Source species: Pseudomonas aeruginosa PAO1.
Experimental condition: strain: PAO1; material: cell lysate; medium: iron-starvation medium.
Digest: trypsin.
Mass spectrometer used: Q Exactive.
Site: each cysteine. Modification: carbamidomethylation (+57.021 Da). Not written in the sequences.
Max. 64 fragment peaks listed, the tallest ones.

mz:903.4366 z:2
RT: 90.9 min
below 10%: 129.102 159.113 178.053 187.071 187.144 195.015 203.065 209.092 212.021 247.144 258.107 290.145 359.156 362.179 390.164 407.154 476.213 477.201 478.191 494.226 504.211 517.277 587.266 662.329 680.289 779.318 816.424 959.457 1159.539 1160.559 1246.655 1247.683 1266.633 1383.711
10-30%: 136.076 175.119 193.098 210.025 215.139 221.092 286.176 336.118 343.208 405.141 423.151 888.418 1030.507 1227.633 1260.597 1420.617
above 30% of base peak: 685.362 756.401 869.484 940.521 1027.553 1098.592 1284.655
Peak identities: y1 = 175.119, y2 = 290.145, y4 = 517.277, y6 = 685.362, y7 = 756.401, y8 = 869.484, y9 = 940.521, y10 = 1027.553, y11 = 1098.592, y12 = 1227.633, y13 = 1284.655, y14 = 1383.711, b2 = 221.092, b3 = 336.118, b4 = 423.151, b8 = 779.318, y13-H2O = 1266.633, b4-H2O = 405.141, b5-H2O = 504.211, a2 = 193.098, internal GE = 187.071, internal DS = 203.065, internal GEA = 258.107, internal DSVG = 359.156, immonium Y = 136.076
ID: GYDSVGEASALAPANIDR (confident)
Modified residues: none
Matched intensity: 71%
Backbone bonds with an ion: 14 of 17
Protein: Heme/hemoglobin uptake outer membrane receptor PhuR (phuR, Q9HV88)
Measured neutral mass: 1804.859 Da
Order not shown by the fragments: G1-Y2, P13-A14, N15-I16